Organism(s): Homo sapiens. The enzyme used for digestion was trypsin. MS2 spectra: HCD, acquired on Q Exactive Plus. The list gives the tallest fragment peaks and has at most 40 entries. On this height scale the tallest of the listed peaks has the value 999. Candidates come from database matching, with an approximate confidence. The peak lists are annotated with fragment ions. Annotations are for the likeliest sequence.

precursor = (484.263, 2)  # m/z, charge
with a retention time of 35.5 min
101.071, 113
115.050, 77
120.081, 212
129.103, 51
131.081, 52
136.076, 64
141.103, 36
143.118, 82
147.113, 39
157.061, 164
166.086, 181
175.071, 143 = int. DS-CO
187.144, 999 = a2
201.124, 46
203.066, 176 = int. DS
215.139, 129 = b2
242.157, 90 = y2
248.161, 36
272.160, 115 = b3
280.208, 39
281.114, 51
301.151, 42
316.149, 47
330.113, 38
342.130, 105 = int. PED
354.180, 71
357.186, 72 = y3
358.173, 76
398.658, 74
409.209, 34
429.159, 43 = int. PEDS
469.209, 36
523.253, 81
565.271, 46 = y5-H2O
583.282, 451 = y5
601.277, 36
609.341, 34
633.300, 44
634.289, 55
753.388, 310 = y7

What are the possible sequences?
TIGLPEDSK[+8.0142]
Conf.: 0.99
Other contenders: none

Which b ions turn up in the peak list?
b2 and b3.